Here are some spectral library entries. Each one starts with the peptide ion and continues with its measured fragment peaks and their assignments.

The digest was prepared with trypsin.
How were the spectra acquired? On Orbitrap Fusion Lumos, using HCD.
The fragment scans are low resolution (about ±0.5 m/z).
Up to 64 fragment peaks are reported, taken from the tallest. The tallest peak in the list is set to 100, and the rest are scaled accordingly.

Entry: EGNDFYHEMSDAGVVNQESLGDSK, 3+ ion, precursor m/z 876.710
234.13,39 (y2)
243.11,11
349.21,11 (y3)
398.21,22 (b4-H2O)
406.23,36 (y4)
407.20,12 (y4 isotope)
430.20,11
472.32,11
519.29,28 (y5)
545.17,11 (b5-H2O)
600.26,14
606.36,59 (y6)
607.31,16 (y6 isotope)
654.41,12
663.09,15
664.05,12
690.52,11
709.45,12
717.44,14 (y7-H2O)
718.61,17
727.54,28 (b13++)
728.39,17
735.43,50 (y7)
736.38,22 (y7 isotope)
745.33,13
763.40,17
845.43,26 (y8-H2O or b7-H2O)
846.46,35 (y8-NH3)
847.46,13 (y8-NH3 isotope)
863.40,48 (y8 or b7)
864.45,26
943.47,11
960.49,24 (y9-NH3)
974.42,29 (b8-H2O)
975.40,17
977.51,100 (y9)
978.51,40 (y9 isotope)
979.51,14
988.58,11
992.40,25 (b8)
1059.58,17 (y10-NH3)
1076.57,76 (y10)
1077.54,37 (y10 isotope)
1105.47,17 (b9-H2O)
1106.39,12
1123.45,17 (b9)
1124.45,11 (b9 isotope)
1210.61,19 (b10)
1232.74,17 (y12 or b23-H2O++)
1307.47,30 (b11-H2O)
1308.50,22
1325.54,23 (b11)
1326.57,14 (b11 isotope)
1396.56,13 (b12)
1435.61,38
1436.65,25
1437.56,11
1453.57,76 (b13)
1454.63,56 (b13 isotope)
1455.59,24
1534.66,13 (b14-H2O)
1535.61,13 (b14-H2O isotope)
1552.63,26 (b14)
1553.62,25 (b14 isotope)
Estimated confidence: almost certain

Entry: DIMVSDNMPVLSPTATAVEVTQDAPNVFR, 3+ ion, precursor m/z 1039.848
175.09,12 (y1)
201.10,18 (a2)
229.11,39 (b2)
315.18,12
322.25,22 (y2)
353.24,15
360.15,51 (b3)
361.11,11 (b3 isotope)
397.33,13
448.23,10
459.24,23 (b4)
511.23,10
546.26,14 (b5)
547.23,13
615.36,10 (y5-NH3)
632.38,100 (y5)
633.31,38 (y5 isotope)
644.36,10
670.37,13
703.43,81 (y6)
704.40,38 (y6 isotope)
757.36,17 (b7-H2O)
758.42,20 (b7-NH3)
767.45,10
769.47,10
775.39,21 (b7)
776.26,10 (b7 isotope)
818.46,55 (y7)
819.51,33 (y7 isotope)
820.58,12
838.53,10
844.49,10
856.51,12
871.38,10
889.39,14 (b8-NH3)
906.46,59 (b8)
907.39,24 (b8 isotope)
908.48,22
937.56,11
946.50,48 (y8)
947.52,27 (y8 isotope)
1047.59,89 (y9)
1048.57,48 (y9 isotope)
1049.58,13
1066.60,13
1067.76,10
1106.74,17 (y21++)
1146.64,45 (y10)
1147.68,31 (y10 isotope)
1148.60,10
1275.68,63 (y11)
1276.67,39 (y11 isotope)
1277.66,12
1374.78,38 (y12)
1375.72,27 (y12 isotope)
1376.76,10
1445.83,17 (y13)
1446.76,10 (y13 isotope)
1546.82,17 (y14)
1815.97,30 (y17)
1816.97,24 (y17 isotope)
1817.88,13
1903.11,12 (y18)
1904.01,10 (y18 isotope)
Estimated confidence: almost certain

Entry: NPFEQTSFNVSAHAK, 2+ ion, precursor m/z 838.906
209.08,14
212.15,23 (b2)
217.15,14
245.18,14
300.17,12
341.20,33 (b3-H2O)
342.21,47 (b3-NH3)
350.15,13
355.18,37 (y3)
359.12,52 (b3)
360.16,21
370.20,23
374.16,18
398.20,44
426.27,23 (y4)
471.23,22 (b4-NH3)
488.23,31 (b4)
502.33,14
513.34,60 (y5)
514.32,13 (y5 isotope)
551.31,13
561.31,12
586.30,18
605.55,12
612.34,36 (y6)
616.36,15 (b5)
621.15,16
634.85,37
716.40,19
725.58,14
726.45,28 (y7)
727.45,15 (y7 isotope)
741.33,15
759.45,33
773.05,23 (y14-H2O++)
781.85,27 (y14++)
782.49,26
820.41,18
821.55,35
822.54,12
829.75,15 (prec-H2O++)
830.55,32
844.41,13
873.50,29 (y8)
874.53,13 (y8 isotope)
886.45,14
960.54,73 (y9)
961.55,34 (y9 isotope)
1043.55,13 (y10-H2O)
1061.59,100 (y10)
1062.56,36 (y10 isotope)
1065.71,13
1171.54,15
1172.56,44
1173.64,29
1180.51,17
1189.70,44 (y11)
1190.69,34 (y11 isotope)
1300.71,27 (y12-H2O)
1301.63,21
1318.72,72 (y12)
1319.74,46 (y12 isotope)
1465.82,24 (y13)
1466.70,21 (y13 isotope)
Estimated confidence: almost certain